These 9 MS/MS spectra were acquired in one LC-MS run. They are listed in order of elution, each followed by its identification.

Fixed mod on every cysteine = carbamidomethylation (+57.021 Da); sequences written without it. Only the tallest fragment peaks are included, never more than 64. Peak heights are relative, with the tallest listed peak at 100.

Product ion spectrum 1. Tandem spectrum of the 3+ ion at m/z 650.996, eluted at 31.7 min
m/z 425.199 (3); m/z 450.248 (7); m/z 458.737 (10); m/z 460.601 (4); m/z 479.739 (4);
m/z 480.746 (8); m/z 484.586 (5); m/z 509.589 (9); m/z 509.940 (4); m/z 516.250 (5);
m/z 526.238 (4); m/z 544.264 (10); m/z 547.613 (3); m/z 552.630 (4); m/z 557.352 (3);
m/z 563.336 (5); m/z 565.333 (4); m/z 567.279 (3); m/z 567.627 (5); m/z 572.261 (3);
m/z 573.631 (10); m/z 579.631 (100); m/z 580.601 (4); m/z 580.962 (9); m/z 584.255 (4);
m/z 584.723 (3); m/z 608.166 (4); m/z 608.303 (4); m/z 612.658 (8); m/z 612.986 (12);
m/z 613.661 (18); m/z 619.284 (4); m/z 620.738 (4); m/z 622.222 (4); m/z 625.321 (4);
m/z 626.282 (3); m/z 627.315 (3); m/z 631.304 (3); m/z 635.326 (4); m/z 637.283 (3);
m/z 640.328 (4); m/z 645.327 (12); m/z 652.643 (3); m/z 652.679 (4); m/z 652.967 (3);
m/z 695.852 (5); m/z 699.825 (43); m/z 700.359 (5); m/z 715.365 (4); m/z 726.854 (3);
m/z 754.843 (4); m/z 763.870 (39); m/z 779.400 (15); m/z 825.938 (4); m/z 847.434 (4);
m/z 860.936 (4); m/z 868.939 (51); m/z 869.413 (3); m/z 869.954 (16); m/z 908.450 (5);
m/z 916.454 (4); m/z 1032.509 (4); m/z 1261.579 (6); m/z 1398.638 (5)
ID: DVPIKHETDHESLFQR (99%)
Monoisotopic mass: 1949.9595 Da
Bonds covered: 9 of 15
Observed mass: 1949.966 Da
Peak labels: y14+++ = 579.631 | y14++ = 868.939 | y11++ = 699.825 | y12++ = 763.870 | y6 = 779.400 | precursor-NH3+++ = 645.327 | y7++ = 458.737 | y3 = 450.248 | y10 = 1261.579 | y4 = 563.336 | y8++ = 516.250 | y11 = 1398.638 | y7 = 916.454 | y10++ = 631.304

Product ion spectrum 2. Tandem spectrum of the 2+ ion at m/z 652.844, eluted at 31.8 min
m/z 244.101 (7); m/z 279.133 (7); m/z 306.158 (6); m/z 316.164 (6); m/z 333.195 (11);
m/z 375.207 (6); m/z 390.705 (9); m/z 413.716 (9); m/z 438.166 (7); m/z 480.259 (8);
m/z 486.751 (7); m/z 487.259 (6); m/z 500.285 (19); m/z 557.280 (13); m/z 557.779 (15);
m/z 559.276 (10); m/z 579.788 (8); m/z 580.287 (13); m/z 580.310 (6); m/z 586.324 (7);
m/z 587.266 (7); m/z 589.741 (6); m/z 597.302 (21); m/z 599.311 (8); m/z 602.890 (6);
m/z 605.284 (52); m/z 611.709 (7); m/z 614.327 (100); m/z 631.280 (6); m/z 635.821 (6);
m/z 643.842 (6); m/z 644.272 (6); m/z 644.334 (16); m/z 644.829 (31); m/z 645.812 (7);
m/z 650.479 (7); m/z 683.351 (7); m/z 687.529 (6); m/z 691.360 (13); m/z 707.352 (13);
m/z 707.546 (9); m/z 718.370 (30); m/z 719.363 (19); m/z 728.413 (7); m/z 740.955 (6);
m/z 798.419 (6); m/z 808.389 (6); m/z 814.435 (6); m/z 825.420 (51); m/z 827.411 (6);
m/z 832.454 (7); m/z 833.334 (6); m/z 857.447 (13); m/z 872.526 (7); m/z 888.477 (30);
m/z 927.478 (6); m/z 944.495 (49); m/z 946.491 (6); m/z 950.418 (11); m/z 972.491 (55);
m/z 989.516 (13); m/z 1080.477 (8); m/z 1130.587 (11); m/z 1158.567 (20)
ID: RITENPNFWK (98%)
Monoisotopic mass: 1303.6673 Da
Bonds covered: 5 of 9
Observed mass: 1303.673 Da
Peak labels: b5 = 614.327 | b8 = 972.491 | b7 = 825.420 | a8 = 944.495 | b5-NH3 = 597.302 | b9 = 1158.567 | b4 = 500.285 | precursor-NH3++ = 644.334 | y5 = 691.360 | y2 = 333.195 | b9++ = 579.788 | y3 = 480.259 | b8++ = 486.751 | b7-NH3 = 808.389 | y2-NH3 = 316.164 | precursor-H2O++ = 643.842

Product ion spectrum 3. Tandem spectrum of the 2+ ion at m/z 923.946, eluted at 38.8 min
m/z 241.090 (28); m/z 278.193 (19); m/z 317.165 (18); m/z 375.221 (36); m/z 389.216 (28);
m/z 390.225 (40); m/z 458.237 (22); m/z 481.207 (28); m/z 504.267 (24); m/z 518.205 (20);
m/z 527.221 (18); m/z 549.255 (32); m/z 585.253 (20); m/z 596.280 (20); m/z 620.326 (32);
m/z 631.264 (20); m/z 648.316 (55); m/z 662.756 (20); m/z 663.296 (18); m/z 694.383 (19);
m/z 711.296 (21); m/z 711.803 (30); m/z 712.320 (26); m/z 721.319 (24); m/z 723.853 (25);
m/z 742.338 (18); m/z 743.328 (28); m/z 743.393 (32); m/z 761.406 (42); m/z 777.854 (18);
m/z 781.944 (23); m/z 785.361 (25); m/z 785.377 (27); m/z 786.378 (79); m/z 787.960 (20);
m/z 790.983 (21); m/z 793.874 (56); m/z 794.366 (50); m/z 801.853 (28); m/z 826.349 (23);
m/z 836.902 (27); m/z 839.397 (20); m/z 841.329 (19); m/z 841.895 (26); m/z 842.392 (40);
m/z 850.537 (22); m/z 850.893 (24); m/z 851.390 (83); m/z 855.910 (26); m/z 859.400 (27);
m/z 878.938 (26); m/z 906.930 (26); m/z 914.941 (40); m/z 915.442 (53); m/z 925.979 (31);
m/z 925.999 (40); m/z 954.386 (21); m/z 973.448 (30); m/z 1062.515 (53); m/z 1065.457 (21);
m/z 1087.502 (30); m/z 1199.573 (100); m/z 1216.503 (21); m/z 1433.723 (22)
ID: FLQCVHWDKEEEVK (99%)
Monoisotopic mass: 1845.8720 Da
Bonds covered: 9 of 13
Observed mass: 1845.877 Da
Peak labels: y9 = 1199.573 | y12++ = 793.874 | b5 = 648.316 | y8 = 1062.515 | precursor-NH3++ = 915.442 | y6 = 761.406 | b13-H2O++ iso1 = 842.392 | precursor-H2O++ = 914.941 | y3 = 375.221 | b4 = 549.255 | a5 = 620.326 | y6-H2O = 743.393 | b3 = 389.216 | b6 = 785.377 | y7-NH3 = 859.400 | b13-H2O++ = 841.895 | y12-NH3++ = 785.361 | y11-NH3++ = 721.319 | b13++ = 850.893 | y4 = 504.267

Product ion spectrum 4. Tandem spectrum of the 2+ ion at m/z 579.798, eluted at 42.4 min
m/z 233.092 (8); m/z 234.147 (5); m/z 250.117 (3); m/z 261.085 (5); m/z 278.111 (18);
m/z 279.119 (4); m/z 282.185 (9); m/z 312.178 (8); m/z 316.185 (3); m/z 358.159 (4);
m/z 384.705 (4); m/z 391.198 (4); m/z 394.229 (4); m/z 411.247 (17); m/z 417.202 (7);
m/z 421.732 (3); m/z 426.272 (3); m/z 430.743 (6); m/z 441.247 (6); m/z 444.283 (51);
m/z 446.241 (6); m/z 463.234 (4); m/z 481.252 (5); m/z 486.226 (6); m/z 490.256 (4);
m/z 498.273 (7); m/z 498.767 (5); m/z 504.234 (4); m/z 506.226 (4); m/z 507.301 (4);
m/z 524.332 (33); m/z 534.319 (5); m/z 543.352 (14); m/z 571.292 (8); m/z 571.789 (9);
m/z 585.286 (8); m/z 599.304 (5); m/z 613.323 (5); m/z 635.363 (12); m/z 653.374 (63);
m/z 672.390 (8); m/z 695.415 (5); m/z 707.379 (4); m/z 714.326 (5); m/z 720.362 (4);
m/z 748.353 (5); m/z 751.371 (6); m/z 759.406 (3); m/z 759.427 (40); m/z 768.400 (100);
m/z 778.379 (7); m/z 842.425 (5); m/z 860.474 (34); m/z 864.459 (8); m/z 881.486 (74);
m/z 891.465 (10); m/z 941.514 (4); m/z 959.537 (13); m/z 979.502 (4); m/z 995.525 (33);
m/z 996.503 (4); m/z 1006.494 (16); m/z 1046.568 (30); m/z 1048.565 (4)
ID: YNLDELVHR (99%)
Monoisotopic mass: 1157.5829 Da
Bonds covered: 7 of 8
Observed mass: 1157.581 Da
Peak labels: y6 = 768.400 | y7 = 881.486 | y5 = 653.374 | y8 = 995.525 | y4 = 524.332 | b2 = 278.111 | y3 = 411.247 | y5-H2O = 635.363 | precursor-NH3++ iso1 = 571.789 | y7-NH3 = 864.459 | precursor-NH3++ = 571.292 | y2 = 312.178 | y8++ = 498.273 | y6-NH3 = 751.371 | y7++ = 441.247 | b2-NH3 = 261.085 | b6 = 748.353 | a6 = 720.362 | b3 = 391.198 | y6++ = 384.705 | LDE internal = 358.159 | b4 = 506.226 | y4-NH3 = 507.301 | a2 = 250.117
Likely co-fragmented peptide: ISVTSEVPLSK (2+, m/z 580.33): y2 = 234.147 | y4 = 444.283 | y5 = 543.352 | y6 = 672.390 | y7 = 759.427 | y8 = 860.474 | y9 = 959.537 | y10 = 1046.568

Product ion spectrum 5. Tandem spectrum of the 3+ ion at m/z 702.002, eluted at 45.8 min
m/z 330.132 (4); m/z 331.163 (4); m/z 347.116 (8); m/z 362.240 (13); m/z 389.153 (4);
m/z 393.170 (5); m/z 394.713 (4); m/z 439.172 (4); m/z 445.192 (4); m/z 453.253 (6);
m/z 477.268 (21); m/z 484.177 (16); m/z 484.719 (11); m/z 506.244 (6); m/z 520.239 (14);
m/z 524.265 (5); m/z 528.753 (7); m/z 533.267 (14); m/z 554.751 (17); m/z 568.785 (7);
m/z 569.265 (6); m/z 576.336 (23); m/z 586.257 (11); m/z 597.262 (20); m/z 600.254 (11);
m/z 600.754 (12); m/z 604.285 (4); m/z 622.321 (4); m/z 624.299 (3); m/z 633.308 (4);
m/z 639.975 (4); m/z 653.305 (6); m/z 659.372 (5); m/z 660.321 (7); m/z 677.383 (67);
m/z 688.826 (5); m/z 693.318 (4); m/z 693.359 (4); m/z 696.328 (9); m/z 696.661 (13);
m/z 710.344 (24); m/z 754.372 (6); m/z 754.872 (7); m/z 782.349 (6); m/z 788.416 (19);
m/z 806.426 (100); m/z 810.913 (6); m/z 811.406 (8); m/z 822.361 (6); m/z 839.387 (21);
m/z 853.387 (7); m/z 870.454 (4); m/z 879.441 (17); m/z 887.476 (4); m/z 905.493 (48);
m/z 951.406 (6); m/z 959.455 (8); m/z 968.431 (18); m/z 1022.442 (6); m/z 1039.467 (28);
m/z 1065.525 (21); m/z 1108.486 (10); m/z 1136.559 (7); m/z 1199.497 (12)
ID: WCHLLEEACIDTVDSKK (99%)
Monoisotopic mass: 2102.9765 Da
Bonds covered: 13 of 16
Observed mass: 2102.984 Da
Peak labels: y6 = 677.383 | y8 = 905.493 | b8 = 1039.467 | b5 = 710.344 | y5 = 576.336 | y9 = 1065.525 | y4 = 477.268 | b6 = 839.387 | b4 = 597.262 | b7 = 968.431 | y15++ = 879.441 | b3 = 484.177 | y9++ = 533.267 | b8++ = 520.239 | precursor-NH3+++ iso1 = 696.661 | y3 = 362.240 | b9 = 1199.497 | b9++ iso1 = 600.754 | b7++ = 484.719 | b9++ = 600.254 | precursor-NH3+++ = 696.328 | y16++ = 959.455 | b2 = 347.116 | y10 = 1136.559 | y10++ = 568.785 | y13++ iso1 = 754.872 | y14++ = 810.913 | y8++ = 453.253 | y13++ = 754.372 | a4 = 569.265 | y9-H2O++ = 524.265 | y12-H2O++ = 688.826 | y6-H2O = 659.372 | y8-H2O = 887.476 | y11++ = 633.308 | DSK internal = 331.163 | EEA internal = 330.132 | y16+++ = 639.975 | y11-H2O++ = 624.299

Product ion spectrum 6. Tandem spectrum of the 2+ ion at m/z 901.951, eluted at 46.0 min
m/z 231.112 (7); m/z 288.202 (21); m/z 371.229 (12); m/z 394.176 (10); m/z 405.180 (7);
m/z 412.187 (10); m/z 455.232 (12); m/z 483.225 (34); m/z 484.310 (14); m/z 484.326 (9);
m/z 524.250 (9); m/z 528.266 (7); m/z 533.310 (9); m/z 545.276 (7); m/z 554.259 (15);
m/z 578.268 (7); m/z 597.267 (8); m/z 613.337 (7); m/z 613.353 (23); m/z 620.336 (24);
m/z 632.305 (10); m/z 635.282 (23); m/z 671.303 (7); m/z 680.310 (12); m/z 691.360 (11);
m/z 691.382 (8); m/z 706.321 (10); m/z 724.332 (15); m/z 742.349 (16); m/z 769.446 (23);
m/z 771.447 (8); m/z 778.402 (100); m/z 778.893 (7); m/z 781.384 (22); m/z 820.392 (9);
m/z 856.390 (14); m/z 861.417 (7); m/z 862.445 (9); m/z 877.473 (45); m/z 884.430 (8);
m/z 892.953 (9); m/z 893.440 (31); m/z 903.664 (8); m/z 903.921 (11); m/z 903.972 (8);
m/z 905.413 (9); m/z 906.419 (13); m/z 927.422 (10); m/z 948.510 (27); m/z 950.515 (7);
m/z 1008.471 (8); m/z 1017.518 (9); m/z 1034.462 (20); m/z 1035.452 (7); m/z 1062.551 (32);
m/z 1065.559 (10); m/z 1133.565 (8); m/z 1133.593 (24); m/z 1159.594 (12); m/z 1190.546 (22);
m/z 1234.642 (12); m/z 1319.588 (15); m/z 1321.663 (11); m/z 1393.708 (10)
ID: LEKLEGVENCDIDIR (90%)
Monoisotopic mass: 1801.8880 Da
Bonds covered: 6 of 14
Observed mass: 1801.887 Da
Peak labels: precursor-NH3++ = 893.440 | b5 = 613.353 | b7 = 769.446 | y10 = 1190.546 | y2 = 288.202 | y8 = 1034.462 | y11 = 1319.588 | b4 = 484.310 | b3 = 371.229 | y7 = 905.413 | precursor-H2O++ = 892.953 | b10-NH3++ = 578.268
Likely co-fragmented peptide: FTYASTANAVSASSGITR (2+, m/z 902.45): b3 = 412.187 | b4 = 483.225 | y6 = 620.336 | b6 = 671.303 | y8 = 778.402 | y9 = 877.473 | b9 = 927.422 | y10 = 948.510 | y11 = 1062.551 | y12 = 1133.593 | y13 = 1234.642 | y14 = 1321.663

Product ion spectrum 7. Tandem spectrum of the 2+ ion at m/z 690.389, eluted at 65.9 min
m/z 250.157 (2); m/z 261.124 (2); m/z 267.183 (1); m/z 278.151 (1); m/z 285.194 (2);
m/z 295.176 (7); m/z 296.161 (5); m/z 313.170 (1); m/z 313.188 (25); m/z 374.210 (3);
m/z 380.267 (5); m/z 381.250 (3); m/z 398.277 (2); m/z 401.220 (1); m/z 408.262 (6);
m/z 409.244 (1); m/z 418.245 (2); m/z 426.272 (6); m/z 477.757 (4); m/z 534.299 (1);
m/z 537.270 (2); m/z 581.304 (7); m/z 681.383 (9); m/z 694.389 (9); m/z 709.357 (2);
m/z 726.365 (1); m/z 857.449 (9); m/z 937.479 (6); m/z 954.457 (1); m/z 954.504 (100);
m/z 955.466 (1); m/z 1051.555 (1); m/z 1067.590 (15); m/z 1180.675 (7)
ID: QALIPYLYTAAR (99%)
Monoisotopic mass: 1378.7609 Da
Bonds covered: 7 of 11
Observed mass: 1378.763 Da
Peak labels: y8 = 954.504 | b3 = 313.188 | y9 = 1067.590 | precursor-H2O++ = 681.383 | y7 = 857.449 | y6 = 694.389 | y10 = 1180.675 | b3-H2O = 295.176 | y5 = 581.304 | b4-H2O = 408.262 | b4 = 426.272 | y8-NH3 = 937.479 | b3-NH3 = 296.161 | y8++ = 477.757 | IPY internal = 374.210 | PY internal = 261.124 | y4 = 418.245 | a3 = 285.194 | PYLY internal = 537.270 | PYLYTA internal = 709.357 | a4 = 398.277 | b4-NH3 = 409.244 | y4-NH3 = 401.220 | y9++ = 534.299

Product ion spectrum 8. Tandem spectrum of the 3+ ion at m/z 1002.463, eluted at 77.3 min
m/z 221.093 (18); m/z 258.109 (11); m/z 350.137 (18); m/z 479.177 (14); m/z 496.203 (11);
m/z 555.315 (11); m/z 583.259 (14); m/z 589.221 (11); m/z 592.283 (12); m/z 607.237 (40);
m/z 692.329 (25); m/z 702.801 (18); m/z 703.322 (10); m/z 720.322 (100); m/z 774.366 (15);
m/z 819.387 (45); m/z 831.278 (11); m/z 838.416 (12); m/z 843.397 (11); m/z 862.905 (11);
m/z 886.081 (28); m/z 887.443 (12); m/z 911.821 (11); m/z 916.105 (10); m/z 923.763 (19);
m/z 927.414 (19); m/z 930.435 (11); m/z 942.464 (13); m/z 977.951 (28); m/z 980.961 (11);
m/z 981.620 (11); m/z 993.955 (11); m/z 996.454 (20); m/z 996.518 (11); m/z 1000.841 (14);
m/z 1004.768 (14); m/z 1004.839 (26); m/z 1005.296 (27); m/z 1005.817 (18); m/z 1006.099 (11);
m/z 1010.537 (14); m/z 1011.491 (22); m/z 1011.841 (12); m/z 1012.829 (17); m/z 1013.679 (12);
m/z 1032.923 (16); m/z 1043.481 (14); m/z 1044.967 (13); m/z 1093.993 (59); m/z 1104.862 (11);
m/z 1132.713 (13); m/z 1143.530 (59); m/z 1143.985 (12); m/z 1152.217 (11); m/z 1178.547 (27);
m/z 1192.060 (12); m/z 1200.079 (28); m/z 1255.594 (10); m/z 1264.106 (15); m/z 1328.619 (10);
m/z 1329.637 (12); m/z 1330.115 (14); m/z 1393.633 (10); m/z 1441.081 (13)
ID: GYEEQIVTMTEHLASMNEHITSQNDK (90%)
Monoisotopic mass: 3004.3543 Da
Bonds covered: 12 of 25
Observed mass: 3004.367 Da
Peak labels: b6 = 720.322 | y20++ = 1143.530 | y19++ = 1093.993 | b7 = 819.387 | b5 = 607.237 | y17++ = 977.951 | y21++ = 1200.079 | y23+++ = 886.081 | y6 = 692.329 | precursor-H2O+++ = 996.454 | y16++ = 927.414 | b2 = 221.093 | b3 = 350.137 | y22++ = 1264.106 | y18++ = 1043.481 | b4 = 479.177 | y8 = 942.464 | EQ internal = 258.109 | b5-H2O = 589.221 | y15++ = 862.905 | y23++ = 1328.619 | y22-NH3++ = 1255.594

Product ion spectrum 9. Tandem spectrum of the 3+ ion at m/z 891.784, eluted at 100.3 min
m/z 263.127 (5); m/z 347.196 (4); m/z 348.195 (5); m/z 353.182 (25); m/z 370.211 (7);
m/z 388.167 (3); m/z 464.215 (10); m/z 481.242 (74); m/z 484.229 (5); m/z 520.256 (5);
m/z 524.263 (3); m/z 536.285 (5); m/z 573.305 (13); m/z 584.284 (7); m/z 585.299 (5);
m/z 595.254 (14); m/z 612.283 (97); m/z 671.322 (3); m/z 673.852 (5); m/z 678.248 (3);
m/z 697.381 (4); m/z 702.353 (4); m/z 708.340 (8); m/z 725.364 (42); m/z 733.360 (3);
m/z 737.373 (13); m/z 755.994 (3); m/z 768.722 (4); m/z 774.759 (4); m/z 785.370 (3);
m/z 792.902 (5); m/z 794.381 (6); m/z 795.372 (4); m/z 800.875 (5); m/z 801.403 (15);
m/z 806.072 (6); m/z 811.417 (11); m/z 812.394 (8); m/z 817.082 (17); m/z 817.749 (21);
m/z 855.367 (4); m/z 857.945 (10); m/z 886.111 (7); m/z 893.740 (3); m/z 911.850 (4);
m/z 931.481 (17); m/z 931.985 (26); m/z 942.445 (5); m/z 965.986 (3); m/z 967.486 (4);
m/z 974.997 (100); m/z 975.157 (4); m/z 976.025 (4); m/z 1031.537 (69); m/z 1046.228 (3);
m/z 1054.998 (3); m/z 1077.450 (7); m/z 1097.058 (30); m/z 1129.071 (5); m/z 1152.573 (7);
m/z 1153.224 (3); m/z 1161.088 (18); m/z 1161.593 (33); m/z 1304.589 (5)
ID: [-17.0265]-QIQQMISFIQQEAAEKVEEIEAK (90%)
Monoisotopic mass: 2672.3367 Da
Bonds covered: 11 of 22
Observed mass: 2672.330 Da
Peak labels: y17++ = 974.997 | b5 = 612.283 | b4 = 481.242 | y18++ = 1031.537 | b6 = 725.364 | y20++ iso1 = 1161.593 | y19++ = 1097.058 | y16++ iso1 = 931.985 | b3 = 353.182 | y20++ = 1161.088 | y21+++ = 817.082 | y16++ = 931.481 | y14++ = 801.403 | b5-NH3 = 595.254 | y10++ = 573.305 | y13++ = 737.373 | b4-NH3 = 464.215 | y15++ = 857.945 | b6-NH3 = 708.340 | b7 = 812.394 | y20-NH3++ = 1152.573 | precursor-NH3+++ = 886.111 | a5 = 584.284 | IQQ internal = 370.211 | b7-H2O = 794.381 | b8-NH3 = 942.445 | y3 = 347.196 | b7-NH3 = 795.372 | y17-H2O++ = 965.986 | QQM internal = 388.167

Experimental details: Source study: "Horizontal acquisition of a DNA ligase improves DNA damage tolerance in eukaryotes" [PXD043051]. Biological source: Adineta vaga. The sample: material: whole animal soluble protein extract. Enzyme: trypsin. These spectra were measured on timsTOF Pro.